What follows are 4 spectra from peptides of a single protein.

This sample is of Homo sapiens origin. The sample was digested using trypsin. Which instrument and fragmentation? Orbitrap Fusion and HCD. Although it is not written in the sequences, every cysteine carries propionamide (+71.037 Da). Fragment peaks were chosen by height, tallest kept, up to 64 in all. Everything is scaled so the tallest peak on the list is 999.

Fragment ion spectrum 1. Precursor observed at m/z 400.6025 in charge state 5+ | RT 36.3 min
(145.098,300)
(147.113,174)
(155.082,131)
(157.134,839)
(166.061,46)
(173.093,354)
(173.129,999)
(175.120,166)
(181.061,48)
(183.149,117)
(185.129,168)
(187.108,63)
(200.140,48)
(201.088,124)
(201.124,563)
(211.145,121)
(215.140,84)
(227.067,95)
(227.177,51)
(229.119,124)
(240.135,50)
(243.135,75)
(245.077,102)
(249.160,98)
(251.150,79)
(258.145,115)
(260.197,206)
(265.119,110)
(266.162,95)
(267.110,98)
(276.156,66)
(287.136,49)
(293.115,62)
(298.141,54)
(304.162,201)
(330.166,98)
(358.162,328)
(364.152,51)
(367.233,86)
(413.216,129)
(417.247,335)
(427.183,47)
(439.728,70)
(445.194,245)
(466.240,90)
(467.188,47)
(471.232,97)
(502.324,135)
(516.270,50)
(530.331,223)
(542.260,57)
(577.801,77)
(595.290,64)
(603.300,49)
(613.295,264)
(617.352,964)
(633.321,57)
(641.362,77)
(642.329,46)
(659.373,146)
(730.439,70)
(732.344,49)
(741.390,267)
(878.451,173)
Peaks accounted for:
y1	147.11
a2	173.13
b2	201.12
y2-H2O	258.15
y2	276.16
b3	330.17
int(LED)	358.16
int(AEY)	364.15
y3	413.22
b4-H2O	427.18
y7++	439.73
b4	445.19
int(HKAE)	466.24
int(AEHE)	467.19
y4	542.26
y9++	577.80
y5-H2O	595.29
y5	613.30
y10-H2O++	633.32
y10++	642.33
y6	741.39
y7	878.45
Candidate peptides:
  SLEDVTAEYIHKAEHEK - high

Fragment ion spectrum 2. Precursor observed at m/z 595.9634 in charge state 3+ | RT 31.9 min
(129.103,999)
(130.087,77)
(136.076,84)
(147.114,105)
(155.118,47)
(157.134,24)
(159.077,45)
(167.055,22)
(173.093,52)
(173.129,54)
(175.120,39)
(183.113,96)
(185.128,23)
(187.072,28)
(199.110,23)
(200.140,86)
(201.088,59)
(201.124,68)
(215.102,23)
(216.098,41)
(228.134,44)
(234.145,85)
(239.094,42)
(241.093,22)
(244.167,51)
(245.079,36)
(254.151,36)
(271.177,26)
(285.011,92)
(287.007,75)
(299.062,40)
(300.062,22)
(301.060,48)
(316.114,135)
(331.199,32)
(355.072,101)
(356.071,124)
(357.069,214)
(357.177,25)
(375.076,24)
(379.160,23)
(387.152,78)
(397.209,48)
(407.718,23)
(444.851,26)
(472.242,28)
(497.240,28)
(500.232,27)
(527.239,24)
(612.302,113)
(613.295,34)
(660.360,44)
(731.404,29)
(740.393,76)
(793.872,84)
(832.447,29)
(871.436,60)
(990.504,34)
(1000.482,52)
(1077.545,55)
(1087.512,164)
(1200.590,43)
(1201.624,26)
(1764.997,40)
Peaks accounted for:
y1-H2O	129.10
y1-NH3	130.09
imm Y	136.08
y1	147.11
b2-NH3	183.11
y3++	199.11
b2	200.14
y2	234.15
b3-NH3	254.15
b3	271.18
int(AED)	316.11
int(SQY)	379.16
int(AEDA)	387.15
y3	397.21
b5-H2O	497.24
y5	612.30
y6	740.39
y14++	793.87
y7	871.44
y8	1000.48
y9	1087.51
y10	1200.59
Candidate peptides:
  AKAEDALSEMKSQYSK - high

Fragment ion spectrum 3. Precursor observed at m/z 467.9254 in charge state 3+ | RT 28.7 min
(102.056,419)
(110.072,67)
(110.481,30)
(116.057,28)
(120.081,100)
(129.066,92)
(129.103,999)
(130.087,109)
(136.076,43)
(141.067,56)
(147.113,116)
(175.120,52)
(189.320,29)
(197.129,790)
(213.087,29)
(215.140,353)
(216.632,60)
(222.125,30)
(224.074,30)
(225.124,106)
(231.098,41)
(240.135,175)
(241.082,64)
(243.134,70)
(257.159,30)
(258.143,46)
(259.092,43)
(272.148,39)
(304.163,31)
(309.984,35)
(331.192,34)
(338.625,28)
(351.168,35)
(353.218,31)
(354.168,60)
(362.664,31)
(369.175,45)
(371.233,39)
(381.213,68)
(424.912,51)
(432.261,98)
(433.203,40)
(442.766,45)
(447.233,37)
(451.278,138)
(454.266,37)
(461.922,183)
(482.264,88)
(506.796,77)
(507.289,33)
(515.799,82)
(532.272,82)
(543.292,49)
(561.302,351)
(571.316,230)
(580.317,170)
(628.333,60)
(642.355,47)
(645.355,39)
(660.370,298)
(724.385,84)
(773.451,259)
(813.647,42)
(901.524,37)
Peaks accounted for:
a1	102.06
y1-H2O	129.10
y1-NH3	130.09
y1	147.11
a2	215.14
y3++	216.63
b2-H2O	225.12
int(EE-CO)	231.10
int(EE-H2O)	241.08
b2	243.13
y2-H2O	258.14
int(EE)	259.09
y4-H2O++	272.15
int(EKL-H2O)	353.22
b3-H2O	354.17
int(EKL)	371.23
y10+++	424.91
y3	432.26
y7-NH3++	442.77
y7++	451.28
parent-H2O+++	461.92
y8-H2O++	506.80
y8-NH3++	507.29
y8++	515.80
y4-H2O	543.29
y4	561.30
y9-H2O++	571.32
y9++	580.32
b10++	628.33
y5-H2O	642.36
y5	660.37
b6-H2O	724.39
y6	773.45
Candidate peptides:
  ELEEKLVEREK - high

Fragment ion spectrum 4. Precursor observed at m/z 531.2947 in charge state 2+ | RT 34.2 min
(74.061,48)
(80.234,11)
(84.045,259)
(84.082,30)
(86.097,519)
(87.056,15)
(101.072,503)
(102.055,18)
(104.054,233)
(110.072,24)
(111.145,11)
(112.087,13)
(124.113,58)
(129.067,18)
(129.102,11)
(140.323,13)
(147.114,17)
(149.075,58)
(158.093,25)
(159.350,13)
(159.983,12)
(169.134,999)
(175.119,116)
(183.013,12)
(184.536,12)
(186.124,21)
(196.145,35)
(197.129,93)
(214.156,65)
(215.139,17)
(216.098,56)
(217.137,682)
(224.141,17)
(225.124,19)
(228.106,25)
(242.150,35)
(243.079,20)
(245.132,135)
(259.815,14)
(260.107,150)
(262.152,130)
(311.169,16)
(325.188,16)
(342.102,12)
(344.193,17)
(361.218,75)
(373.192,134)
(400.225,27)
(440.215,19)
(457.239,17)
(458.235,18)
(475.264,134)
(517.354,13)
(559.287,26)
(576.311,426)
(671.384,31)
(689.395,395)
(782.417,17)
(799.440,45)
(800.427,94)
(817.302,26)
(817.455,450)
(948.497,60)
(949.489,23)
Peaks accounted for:
imm T	74.06
imm Q-NH3	84.05
imm L/I	86.10
imm N	87.06
imm Q	101.07
imm M	104.05
imm R-NH3	112.09
y1-NH3	158.09
y1	175.12
int(LT-H2O)	197.13
int(QL-CO)	214.16
int(LT)	215.14
int(TN)	216.10
a2	217.14
int(QL)	242.15
b2	245.13
int(MQ)	260.11
y2	262.15
y3-NH3	344.19
y3	361.22
b3	373.19
y7-H2O++	400.23
int(QLTN)	457.24
y4-NH3	458.24
y4	475.26
y5-NH3	559.29
y5	576.31
y6-H2O	671.38
y6	689.40
b7-H2O	782.42
y7-H2O	799.44
y7	817.46
y8	948.50
Candidate peptides:
  LMQLTNVSR - high

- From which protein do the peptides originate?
  Ankycorbin (RAI14, Q9P0K7).

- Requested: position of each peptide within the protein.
  ELEEKLVEREK (555-565), SLEDVTAEYIHKAEHEK (667-683), LMQLTNVSR (684-692), AKAEDALSEMKSQYSK (693-708).

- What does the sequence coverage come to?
  The peptides cover 53 of the 980 residues, i.e. 5%.